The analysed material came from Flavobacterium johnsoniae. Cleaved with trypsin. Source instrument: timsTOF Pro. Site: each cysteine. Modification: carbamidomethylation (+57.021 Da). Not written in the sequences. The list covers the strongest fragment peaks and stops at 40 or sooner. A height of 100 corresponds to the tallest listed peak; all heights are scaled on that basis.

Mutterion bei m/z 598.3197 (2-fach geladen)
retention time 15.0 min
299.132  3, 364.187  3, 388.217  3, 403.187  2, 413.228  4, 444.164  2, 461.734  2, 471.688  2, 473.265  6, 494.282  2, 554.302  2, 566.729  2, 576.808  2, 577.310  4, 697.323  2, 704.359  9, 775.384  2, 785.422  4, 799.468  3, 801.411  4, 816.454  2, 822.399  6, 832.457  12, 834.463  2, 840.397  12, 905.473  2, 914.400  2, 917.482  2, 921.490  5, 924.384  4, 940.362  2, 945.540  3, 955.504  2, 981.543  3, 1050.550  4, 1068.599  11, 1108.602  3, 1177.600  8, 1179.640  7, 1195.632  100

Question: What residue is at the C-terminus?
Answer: Residue: lysine (K).

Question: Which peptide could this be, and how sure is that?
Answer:
1. SYLKDNTINK: very strong, 99%

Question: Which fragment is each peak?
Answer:
- b3, 364.187
- b7-NH3++, 403.187
- y6, 704.359
- b7, 822.399
- y7, 832.457
- b8-H2O, 917.482
- y8, 945.540
- y9, 1108.602
- p, 1195.632